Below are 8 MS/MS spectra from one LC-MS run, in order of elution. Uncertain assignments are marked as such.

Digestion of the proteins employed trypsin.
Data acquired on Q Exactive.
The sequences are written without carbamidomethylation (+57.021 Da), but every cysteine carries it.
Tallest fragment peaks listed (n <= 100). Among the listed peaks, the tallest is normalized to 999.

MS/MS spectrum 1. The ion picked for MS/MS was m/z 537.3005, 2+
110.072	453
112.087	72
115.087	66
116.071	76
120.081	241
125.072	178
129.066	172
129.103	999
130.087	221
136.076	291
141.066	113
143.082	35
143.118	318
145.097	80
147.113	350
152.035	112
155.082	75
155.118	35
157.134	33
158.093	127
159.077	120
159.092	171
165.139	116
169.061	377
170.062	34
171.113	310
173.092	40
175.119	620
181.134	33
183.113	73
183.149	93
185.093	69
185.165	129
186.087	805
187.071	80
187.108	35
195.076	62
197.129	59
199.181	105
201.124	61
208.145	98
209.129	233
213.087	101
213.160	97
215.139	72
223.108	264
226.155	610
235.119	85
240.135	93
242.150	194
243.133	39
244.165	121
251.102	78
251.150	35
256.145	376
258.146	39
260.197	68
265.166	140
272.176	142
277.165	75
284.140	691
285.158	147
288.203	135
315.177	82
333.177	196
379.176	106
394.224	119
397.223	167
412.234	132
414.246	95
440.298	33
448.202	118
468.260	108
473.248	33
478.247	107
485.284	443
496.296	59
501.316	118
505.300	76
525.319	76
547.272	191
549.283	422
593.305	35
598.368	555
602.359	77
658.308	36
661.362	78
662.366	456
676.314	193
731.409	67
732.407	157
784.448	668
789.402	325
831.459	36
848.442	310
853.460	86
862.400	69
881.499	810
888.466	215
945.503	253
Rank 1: KPWIAVGM(ox)R
Estimated confidence: almost certain
Identified fragments: imm. R-NH3 = 112.09, y1-NH3 = 158.09, imm. W = 159.09, y1 = 175.12, b2-H2O = 208.15, b2-NH3 = 209.13, b2 = 226.16, y3-CH4SO = 315.18, y3 = 379.18, b3-H2O = 394.22, int PWI = 397.22, b3 = 412.23, y4-CH4SO = 414.25, int PWIA = 468.26, y4 = 478.25, y5-CH4SO = 485.28, precursor-CH4SO^2+ = 505.30, b4 = 525.32, y5 = 549.28, y6-CH4SO = 598.37, y6 = 662.37, y7-CH4SO = 784.45, y7 = 848.44, y8-CH4SO = 881.50, y8 = 945.50
Apparently also in the isolation window: GQVLEVDGEK (2+, m/z 537.28): y1 = 147.11, b2 = 186.09, b3 = 285.16, y3 = 333.18, y4 = 448.20, y5 = 547.27, y6 = 676.31, y7 = 789.40, y8 = 888.47

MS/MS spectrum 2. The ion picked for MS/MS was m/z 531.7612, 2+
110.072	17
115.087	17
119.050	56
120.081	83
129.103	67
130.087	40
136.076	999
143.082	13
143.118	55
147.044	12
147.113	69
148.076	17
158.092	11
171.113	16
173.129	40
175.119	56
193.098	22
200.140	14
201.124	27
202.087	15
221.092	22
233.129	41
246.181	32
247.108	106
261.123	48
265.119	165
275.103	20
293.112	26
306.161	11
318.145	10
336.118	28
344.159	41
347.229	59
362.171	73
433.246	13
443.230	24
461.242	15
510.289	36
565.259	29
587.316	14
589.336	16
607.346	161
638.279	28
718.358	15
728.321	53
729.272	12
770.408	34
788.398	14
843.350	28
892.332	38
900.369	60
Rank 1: EYYPYTVK
Estimated confidence: almost certain
Identified fragments: y1-H2O = 129.10, y1-NH3 = 130.09, imm. Y = 136.08, y1 = 147.11, int TV-CO = 173.13, int TV = 201.12, int YP-CO = 233.13, y2 = 246.18, int YP = 261.12, a2 = 265.12, b2-H2O = 275.10, b2 = 293.11, int PYT-H2O = 344.16, y3 = 347.23, int PYT = 362.17, int PYTV = 461.24, y4 = 510.29, y5-H2O = 589.34, y5 = 607.35, y6 = 770.41

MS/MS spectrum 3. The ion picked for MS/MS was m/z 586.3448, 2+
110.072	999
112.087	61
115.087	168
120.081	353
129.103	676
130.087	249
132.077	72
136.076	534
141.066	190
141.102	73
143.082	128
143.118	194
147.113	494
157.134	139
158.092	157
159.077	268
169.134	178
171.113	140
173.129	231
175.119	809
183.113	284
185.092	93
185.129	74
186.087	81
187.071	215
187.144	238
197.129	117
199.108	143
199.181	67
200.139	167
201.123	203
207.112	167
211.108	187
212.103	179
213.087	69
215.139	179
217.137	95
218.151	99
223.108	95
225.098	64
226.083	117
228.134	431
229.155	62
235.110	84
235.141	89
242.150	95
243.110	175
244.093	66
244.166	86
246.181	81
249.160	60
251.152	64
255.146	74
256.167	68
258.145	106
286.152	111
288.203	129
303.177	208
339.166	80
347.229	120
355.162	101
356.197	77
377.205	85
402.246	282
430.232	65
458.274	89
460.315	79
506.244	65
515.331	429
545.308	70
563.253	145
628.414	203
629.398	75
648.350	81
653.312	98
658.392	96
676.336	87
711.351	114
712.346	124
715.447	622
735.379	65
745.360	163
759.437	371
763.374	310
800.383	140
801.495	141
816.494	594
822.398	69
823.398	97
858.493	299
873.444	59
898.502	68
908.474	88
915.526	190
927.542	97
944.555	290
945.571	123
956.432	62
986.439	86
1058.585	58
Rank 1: LNQTSILVQR
Estimated confidence: almost certain
Identified fragments: imm. R-NH3 = 112.09, y1-NH3 = 158.09, y1 = 175.12, a2 = 200.14, b2-NH3 = 211.11, b2 = 228.13, y2-NH3 = 286.15, y2 = 303.18, b3-NH3 = 339.17, b3 = 356.20, y3 = 402.25, int QTSI = 430.23, y4 = 515.33, y5 = 628.41, y6 = 715.45, y7 = 816.49, y8 = 944.56

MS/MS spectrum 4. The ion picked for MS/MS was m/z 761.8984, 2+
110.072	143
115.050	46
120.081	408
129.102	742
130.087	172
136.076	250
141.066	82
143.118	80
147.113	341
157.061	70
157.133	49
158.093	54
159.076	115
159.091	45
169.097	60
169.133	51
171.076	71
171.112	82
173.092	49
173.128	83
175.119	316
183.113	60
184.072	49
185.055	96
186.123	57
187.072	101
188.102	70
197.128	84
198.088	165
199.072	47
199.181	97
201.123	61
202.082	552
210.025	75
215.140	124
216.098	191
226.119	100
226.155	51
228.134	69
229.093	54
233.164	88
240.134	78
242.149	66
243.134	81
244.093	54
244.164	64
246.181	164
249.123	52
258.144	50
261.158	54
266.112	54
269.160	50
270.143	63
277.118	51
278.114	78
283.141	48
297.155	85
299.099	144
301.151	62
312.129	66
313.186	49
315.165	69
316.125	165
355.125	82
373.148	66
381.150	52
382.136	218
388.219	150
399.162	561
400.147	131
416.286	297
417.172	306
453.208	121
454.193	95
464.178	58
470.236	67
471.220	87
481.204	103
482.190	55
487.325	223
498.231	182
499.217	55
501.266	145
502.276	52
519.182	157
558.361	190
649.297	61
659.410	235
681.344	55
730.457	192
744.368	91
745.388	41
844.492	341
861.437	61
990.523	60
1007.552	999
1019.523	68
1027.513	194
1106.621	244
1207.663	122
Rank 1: SNNTVYNATAAGIVK
Estimated confidence: almost certain
Identified fragments: y1-H2O = 129.10, y1-NH3 = 130.09, imm. Y = 136.08, int GI-CO = 143.12, y1 = 147.11, int GI = 171.11, int AT = 173.09, int TV-CO = 173.13, int TV-H2O = 183.11, b2-H2O = 184.07, b2-NH3 = 185.06, int NT-CO = 188.10, int NT-H2O = 198.09, int TV = 201.12, b2 = 202.08, int NT = 216.10, int NN = 229.09, int AGI = 242.15, y2 = 246.18, int YN = 278.11, int NTV-H2O = 297.16, b3-NH3 = 299.10, int TAAG = 301.15, int AAGI = 313.19, int NTV = 315.17, b3 = 316.13, b4-H2O = 399.16, b4-NH3 = 400.15, y4 = 416.29, b4 = 417.17, y5 = 487.33, b5-H2O = 498.23, b5-NH3 = 499.22, y6 = 558.36, y7 = 659.41, y9 = 844.49, y10-NH3 = 990.52, y10 = 1007.55, y11 = 1106.62, y12 = 1207.66

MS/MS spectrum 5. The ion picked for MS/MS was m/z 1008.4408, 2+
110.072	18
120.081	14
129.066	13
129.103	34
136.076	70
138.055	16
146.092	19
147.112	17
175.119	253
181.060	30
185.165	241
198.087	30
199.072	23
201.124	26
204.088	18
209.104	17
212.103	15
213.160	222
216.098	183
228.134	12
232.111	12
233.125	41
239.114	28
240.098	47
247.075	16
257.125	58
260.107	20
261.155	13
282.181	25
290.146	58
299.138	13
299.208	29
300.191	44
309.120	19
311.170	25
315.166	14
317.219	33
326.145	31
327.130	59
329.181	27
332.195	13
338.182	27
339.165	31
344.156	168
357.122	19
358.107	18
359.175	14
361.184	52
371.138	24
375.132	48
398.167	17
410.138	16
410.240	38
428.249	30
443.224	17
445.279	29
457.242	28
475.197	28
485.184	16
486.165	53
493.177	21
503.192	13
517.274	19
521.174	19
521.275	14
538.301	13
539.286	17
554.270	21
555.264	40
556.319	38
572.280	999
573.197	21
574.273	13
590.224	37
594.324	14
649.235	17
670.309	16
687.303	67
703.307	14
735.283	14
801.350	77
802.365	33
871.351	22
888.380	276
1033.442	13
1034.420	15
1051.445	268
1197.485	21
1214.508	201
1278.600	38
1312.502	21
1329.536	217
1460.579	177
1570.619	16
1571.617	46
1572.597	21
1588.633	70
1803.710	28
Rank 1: VLSQQMDYYSNDPNADR
Estimated confidence: almost certain
Identified fragments: imm. Y = 136.08, y1 = 175.12, a2 = 185.17, int SQ-H2O = 198.09, int LS = 201.12, int PN = 212.10, b2 = 213.16, int SQ = 216.10, int QM-CO = 232.11, int MD = 247.08, int QQ = 257.13, int QM = 260.11, b3-H2O = 282.18, y2 = 290.15, b3 = 300.19, int LSQ-H2O = 311.17, int NDP = 327.13, int LSQ = 329.18, y3-NH3 = 344.16, y3 = 361.18, int QMD = 375.13, int DPNA = 398.17, int MDY = 410.14, b4-H2O = 410.24, b4 = 428.25, int LSQQ = 457.24, int SQQM = 475.20, int QQMD = 503.19, b5-H2O = 538.30, b5-NH3 = 539.29, y5-H2O = 554.27, y5 = 572.28, y6 = 687.30, y7 = 801.35, y8-NH3 = 871.35, y8 = 888.38, y9-H2O = 1033.44, y9-NH3 = 1034.42, y9 = 1051.45, y10-NH3 = 1197.49, y10 = 1214.51, y11-NH3 = 1312.50, y11 = 1329.54, y12 = 1460.58, y13-H2O = 1570.62, y13-NH3 = 1571.62, y13 = 1588.63, y15 = 1803.71

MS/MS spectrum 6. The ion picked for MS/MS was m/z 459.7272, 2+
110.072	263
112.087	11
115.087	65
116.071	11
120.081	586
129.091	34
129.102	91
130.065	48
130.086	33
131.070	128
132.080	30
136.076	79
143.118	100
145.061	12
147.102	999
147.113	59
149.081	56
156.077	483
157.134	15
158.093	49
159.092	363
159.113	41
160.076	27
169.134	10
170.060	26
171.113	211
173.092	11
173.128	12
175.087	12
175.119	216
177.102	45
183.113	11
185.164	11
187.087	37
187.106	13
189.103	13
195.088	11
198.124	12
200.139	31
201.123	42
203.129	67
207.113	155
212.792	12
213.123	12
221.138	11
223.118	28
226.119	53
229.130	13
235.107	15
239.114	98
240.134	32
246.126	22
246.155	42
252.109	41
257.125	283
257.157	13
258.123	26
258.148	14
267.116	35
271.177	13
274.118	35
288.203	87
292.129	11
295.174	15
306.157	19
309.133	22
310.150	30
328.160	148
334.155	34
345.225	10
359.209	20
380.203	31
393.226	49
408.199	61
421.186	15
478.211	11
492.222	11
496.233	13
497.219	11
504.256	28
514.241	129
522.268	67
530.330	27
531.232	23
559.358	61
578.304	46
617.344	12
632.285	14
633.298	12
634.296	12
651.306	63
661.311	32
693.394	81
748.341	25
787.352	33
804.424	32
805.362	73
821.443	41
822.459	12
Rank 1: LGSFWATH
Estimated confidence: almost certain
Identified fragments: imm. H = 110.07, imm. F = 120.08, a2 = 143.12, int GS = 145.06, y1 = 156.08, imm. W = 159.09, b2 = 171.11, int AT = 173.09, int SF-CO = 207.11, int SF = 235.11, y2-H2O = 239.11, b3-H2O = 240.13, y2 = 257.13, int WA = 258.12, b3 = 258.15, int GSF-H2O = 274.12, int GSF = 292.13, y3-H2O = 310.15, y3 = 328.16, int FW = 334.16, int SFW = 421.19, int GSFW = 478.21, int SFWA = 492.22, y4-H2O = 496.23, y4 = 514.24, y5 = 661.31, y6 = 748.34, y7-H2O = 787.35, y7 = 805.36
Apparently also in the isolation window: HNGVLGFEEFAR (3+, m/z 459.23): y1 = 175.12, y2 = 246.16, b2 = 252.11, b3 = 309.13, y3 = 393.23, b4 = 408.20, y4 = 522.27, b6 = 578.30, y5 = 651.31

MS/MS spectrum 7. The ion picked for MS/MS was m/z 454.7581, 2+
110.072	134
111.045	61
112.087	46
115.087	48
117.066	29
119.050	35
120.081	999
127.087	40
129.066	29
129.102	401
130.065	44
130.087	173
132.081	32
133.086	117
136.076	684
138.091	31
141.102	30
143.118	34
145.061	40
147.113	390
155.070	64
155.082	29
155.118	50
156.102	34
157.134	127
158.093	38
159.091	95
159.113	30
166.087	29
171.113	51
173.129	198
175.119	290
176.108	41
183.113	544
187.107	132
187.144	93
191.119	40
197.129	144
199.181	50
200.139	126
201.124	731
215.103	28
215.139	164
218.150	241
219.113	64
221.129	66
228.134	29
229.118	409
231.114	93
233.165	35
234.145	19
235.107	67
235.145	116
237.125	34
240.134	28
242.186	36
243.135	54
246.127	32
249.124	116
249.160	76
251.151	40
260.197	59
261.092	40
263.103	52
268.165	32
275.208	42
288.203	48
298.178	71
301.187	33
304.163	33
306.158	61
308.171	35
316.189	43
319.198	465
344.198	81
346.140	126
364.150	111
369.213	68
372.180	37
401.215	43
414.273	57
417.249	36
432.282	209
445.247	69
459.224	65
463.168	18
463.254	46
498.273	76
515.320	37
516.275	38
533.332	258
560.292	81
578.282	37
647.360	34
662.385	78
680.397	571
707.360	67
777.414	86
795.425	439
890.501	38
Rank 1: LDFTLTAK
Estimated confidence: almost certain
Identified fragments: imm. F = 120.08, y1-H2O = 129.10, y1-NH3 = 130.09, y1 = 147.11, int TL-CO = 187.14, int TL-H2O = 197.13, y2-H2O = 200.14, a2 = 201.12, int TL = 215.14, y2 = 218.15, int FT-CO = 221.13, b2 = 229.12, int FT-H2O = 231.11, int DF-CO = 235.11, int FT = 249.12, int DF = 263.10, int TLT-H2O = 298.18, y3-H2O = 301.19, int TLT = 316.19, y3 = 319.20, int DFT-H2O = 346.14, int DFT = 364.15, y4-H2O = 414.27, y4 = 432.28, b4-H2O = 459.22, int FTLT = 463.25, y5-H2O = 515.32, y5 = 533.33, y6-H2O = 662.39, y6 = 680.40, y7-H2O = 777.41, y7 = 795.43

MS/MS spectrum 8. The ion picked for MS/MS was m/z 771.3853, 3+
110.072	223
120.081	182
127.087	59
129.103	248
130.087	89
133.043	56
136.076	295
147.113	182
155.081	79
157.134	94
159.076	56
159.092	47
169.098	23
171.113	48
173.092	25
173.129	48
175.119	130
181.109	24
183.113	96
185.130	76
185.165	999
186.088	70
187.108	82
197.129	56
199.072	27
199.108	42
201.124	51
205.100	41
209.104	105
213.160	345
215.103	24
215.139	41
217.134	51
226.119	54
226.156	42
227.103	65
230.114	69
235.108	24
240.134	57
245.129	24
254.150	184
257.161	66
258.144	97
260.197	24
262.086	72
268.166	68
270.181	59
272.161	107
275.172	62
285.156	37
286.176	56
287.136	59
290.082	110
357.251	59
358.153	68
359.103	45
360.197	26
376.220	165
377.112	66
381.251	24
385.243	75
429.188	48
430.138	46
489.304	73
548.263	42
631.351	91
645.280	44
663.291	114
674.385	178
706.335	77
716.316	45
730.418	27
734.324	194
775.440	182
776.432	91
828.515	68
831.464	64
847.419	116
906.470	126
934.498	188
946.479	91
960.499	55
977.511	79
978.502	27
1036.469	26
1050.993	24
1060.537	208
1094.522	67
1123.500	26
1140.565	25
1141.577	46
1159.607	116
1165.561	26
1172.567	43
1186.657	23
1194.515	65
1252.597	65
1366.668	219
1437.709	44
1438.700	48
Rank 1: VLGTFGYHAPEYAMTGQLTQK
Estimated confidence: more likely than not
Alternatives: VLGTFGYHAPEYAMTGQITQK (less likely)
Identified fragments, taking the likeliest candidate: imm. H = 110.07, imm. F = 120.08, y1-H2O = 129.10, y1-NH3 = 130.09, imm. Y = 136.08, y1 = 147.11, int GT = 159.08, int AP = 169.10, int LG = 171.11, int HA-CO = 181.11, a2 = 185.17, int GQ = 186.09, int LT-H2O = 197.13, int PE-CO = 199.11, int HA = 209.10, b2 = 213.16, int LT = 215.14, int PE = 227.10, int TQ = 230.11, int YA = 235.11, int LGT-H2O = 254.15, y2-H2O = 257.16, y2-NH3 = 258.14, b3 = 270.18, int LGT = 272.16, y2 = 275.17, int TGQ = 287.14, int GYH = 358.15, y3 = 376.22, int GYHA = 429.19, y4 = 489.30, y6 = 674.39, y8 = 906.47, b9 = 946.48, y9 = 977.51, y10 = 1140.57, b11 = 1172.57, y11-NH3 = 1252.60, y12 = 1366.67, y13 = 1437.71, y13 isotope = 1438.70